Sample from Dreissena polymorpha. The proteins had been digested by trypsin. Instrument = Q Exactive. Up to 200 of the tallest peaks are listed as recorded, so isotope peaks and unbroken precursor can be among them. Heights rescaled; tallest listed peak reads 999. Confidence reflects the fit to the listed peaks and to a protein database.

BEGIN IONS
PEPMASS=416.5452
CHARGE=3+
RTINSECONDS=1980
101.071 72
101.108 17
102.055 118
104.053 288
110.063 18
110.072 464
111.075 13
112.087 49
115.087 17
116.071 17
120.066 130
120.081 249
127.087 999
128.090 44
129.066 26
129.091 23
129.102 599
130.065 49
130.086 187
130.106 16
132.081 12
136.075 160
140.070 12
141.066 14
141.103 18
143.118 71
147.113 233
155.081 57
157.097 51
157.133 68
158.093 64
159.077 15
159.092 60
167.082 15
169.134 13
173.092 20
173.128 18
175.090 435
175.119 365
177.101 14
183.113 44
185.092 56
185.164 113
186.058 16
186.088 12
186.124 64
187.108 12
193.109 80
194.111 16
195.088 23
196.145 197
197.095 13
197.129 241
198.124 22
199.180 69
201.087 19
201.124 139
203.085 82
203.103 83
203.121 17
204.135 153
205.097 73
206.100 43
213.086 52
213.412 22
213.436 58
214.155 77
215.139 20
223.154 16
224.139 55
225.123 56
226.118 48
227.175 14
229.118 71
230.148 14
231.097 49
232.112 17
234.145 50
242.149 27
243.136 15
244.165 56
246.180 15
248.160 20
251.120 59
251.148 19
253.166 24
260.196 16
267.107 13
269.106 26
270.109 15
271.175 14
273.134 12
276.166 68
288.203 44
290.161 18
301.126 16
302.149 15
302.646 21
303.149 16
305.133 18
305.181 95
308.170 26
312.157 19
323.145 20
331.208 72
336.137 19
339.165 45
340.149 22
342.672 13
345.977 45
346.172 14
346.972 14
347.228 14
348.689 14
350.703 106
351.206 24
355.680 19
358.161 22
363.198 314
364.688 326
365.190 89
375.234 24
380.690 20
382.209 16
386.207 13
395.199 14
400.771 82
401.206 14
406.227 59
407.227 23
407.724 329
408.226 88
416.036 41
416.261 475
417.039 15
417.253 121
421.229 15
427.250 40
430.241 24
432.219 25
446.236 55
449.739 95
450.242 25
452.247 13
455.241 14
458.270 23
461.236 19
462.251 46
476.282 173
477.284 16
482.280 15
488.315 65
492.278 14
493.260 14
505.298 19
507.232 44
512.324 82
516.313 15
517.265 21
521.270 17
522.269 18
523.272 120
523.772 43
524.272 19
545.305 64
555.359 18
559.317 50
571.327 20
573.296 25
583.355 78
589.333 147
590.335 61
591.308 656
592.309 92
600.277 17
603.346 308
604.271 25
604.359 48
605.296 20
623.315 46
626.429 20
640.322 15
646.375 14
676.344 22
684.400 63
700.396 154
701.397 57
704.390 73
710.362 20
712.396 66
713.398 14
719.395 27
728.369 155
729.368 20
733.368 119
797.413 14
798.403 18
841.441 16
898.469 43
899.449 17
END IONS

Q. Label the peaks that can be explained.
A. 147.113 is y1+, 204.135 is y2+, 305.181 is y3+, 406.227 is y4+, 591.308 is y6+, 728.369 is y7+, 364.688 is y7++, 841.441 is y8+, 421.229 is y8++, 898.469 is y9+, 449.739 is y9++, 523.272 is y10++, 203.085 is b2+, 129.102 is y1-H2O+, 130.086 is y1-NH3+, 186.124 is y2-H2O+, 187.108 is y2-NH3+, 517.265 is y5-NH3+, 573.296 is y6-H2O+, 710.362 is y7-H2O+, 355.680 is y7-H2O++, 175.090 is a2+, 308.170 is internal GLH, 323.145 is internal HGQ, 336.137 is internal MFG, 365.190 is internal GLHG, 455.241 is internal FGLH, 101.071 is immonium Q, 101.108 is immonium K, 104.053 is immonium M, 110.072 is immonium H, 120.081 is immonium F, 111.075 is immonium H iso1, 130.106 is y1-H2O+ iso1, 407.227 is y4+ iso1, 450.242 is y9++ iso1, 523.772 is y10++ iso1, 524.272 is y10++ iso2, 592.309 is y6+ iso1, 729.368 is y7+ iso1

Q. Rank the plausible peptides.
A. AMFGLHGQTTGK
Chance of being right: 0.99

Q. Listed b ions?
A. b2.

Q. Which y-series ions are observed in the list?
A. y1, y2, y3, y4, y6, y7, y8, y9 and y10.

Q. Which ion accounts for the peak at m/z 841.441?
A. Peak at m/z 841.441, assigned y8+: the last 8 residues (LHGQTTGK), charge 1+.

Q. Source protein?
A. small monomeric GTPase (DPMN_032545, A0A9D4M4X2), residues 144 to 155.